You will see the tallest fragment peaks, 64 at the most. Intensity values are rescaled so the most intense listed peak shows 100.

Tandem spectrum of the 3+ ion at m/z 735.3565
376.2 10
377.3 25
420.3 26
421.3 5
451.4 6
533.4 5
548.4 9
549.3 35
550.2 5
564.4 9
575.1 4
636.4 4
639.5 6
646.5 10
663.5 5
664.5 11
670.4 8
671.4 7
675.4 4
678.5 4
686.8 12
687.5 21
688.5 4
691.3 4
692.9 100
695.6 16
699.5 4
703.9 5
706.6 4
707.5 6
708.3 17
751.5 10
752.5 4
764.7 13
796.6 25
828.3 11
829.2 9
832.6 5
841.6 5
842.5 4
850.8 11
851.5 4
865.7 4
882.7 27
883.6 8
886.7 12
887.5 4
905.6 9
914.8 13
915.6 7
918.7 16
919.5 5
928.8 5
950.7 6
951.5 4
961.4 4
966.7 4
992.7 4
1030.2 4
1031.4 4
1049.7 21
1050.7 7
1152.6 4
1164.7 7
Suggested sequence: [iTRAQ8plex]-AM[Oxidation]LDQLM[Oxidation]GTSRDGDTTR
Probability correct: 0.99
Also possible: none
Mods: an iTRAQ 8-plex tag on the N-terminus, oxidation on M2 and oxidation on M7 | Theoretical neutral mass: 2203.0516 Da | Mass error: -1.8 ppm | Intensity explained: 39% | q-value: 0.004 | Protein match: RNA-binding protein Luc7-like (Luc7l2, B2RYP6) | Location: 9-25
Ions assigned: 376.2 (b1+); 377.3 (y3+); 533.4 (y10++); 549.3 (y5+); 550.2 (y5+ isotope); 636.4 (b3+); 646.5 (y6-H2O+); 663.5 (y12++); 664.5 (y6+); 692.9 (b10++); 751.5 (b4+); 752.5 (b4+ isotope); 828.3 (b12++); 841.6 (y15++); 905.6 (b14-H2O++); 914.8 (b14++ or y16++); 992.7 (b6+)

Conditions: The specimen is from Rattus rattus. Recorded for this sample: material: INS-1E insulinoma cells; strain: INS-1E. The proteins had been digested by trypsin. Setup: LTQ Orbitrap Velos, CID. Fragments were measured at unit resolution, so match them within 0.5 m/z.